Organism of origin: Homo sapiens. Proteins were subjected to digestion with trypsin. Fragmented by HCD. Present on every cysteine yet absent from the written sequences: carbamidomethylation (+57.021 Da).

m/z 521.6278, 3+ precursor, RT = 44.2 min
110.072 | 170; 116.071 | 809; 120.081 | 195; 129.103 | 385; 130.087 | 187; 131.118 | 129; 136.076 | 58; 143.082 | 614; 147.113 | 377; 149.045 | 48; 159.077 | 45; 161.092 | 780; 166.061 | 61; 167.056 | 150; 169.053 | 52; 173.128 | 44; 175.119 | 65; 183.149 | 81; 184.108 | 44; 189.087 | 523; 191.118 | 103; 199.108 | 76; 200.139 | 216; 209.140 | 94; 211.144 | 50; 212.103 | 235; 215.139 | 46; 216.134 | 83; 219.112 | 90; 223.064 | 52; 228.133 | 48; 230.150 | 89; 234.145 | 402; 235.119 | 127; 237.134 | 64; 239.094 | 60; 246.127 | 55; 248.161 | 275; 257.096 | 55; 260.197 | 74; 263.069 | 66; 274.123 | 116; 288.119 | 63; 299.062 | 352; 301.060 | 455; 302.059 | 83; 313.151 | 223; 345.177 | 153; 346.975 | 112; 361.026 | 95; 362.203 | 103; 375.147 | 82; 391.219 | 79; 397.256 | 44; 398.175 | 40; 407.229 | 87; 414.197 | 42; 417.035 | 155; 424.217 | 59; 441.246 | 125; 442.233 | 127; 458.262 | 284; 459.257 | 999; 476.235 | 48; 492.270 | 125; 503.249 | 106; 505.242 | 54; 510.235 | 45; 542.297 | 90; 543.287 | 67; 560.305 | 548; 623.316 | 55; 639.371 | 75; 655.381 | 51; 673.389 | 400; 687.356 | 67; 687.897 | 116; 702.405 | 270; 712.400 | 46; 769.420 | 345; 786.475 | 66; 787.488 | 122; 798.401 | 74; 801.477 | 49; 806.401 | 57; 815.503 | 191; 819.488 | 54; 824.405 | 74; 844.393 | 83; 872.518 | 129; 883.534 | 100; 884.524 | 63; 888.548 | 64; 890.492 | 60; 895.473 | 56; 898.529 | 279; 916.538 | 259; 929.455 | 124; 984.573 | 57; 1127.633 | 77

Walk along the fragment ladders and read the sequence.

Neutral mass 1561.862 Da (precursor m/z 521.6278, 3+).

y series | from C-terminus | start H2O + H+ (19.018):
y1 147.113: +128.095 = K
y2 248.161: +101.048 = T
y3 362.203: +114.042 = N
y4 459.257: +97.054 = P
y5 560.305: +101.048 = T
y6 673.389: +113.084 = L/I
y7 786.475: +113.086 = L/I
y8 883.534: +97.059 = P
y9 984.573: +101.039 = T
From the last y ion up to MH+: 578.30 = residues not identified by this step

b series, N-terminal residue first, counted from a proton (1.007):
b2 189.087: +188.080 = possibly G + M, or S + T (order not shown)
b(n) 890.492: +701.405 = residues not identified by this step

Between the cleavages of b 189.087 and y 984.573, by the precursor mass: 390.22 = residues not identified by this step

Reading, N- to C-terminus: [188.080][390.22]TPLLTPNTK (unresolved stretches are given as masses). Leu and Ile weigh the same, so both are written L.

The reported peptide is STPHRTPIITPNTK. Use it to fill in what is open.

The gap of 188.080 is ST, calculated 188.080.
The gap of 390.22 is PHR, calculated 390.213.
The peptide's calculated mass is 1561.858 Da.

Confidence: very high, 99%
Marked peaks: 110.072 immonium H | 116.071 y2-NH3++ | 129.103 y1-H2O | 130.087 y1-NH3 | 147.113 y1 | 161.092 a2 | 183.149 int PI-CO | 189.087 b2 | 199.108 int TP | 211.144 int PI | 212.103 b4++ | 215.139 int IT | 230.150 y2-H2O | 235.119 int PH | 248.161 y2 | 313.151 int TPN | 345.177 y3-NH3 | 362.203 y3 | 391.219 int PHR | 414.197 int TPNT | 441.246 y4-H2O | 442.233 y4-NH3 | 459.257 y4 | 492.270 int TPHR | 542.297 y5-H2O | 560.305 y5 | 639.371 y11++ | 655.381 y6-H2O | 673.389 y6 | 687.897 y12++ | 702.405 int PHRTPI | 786.475 y7 | 883.534 y8 | 890.492 b8 | 984.573 y9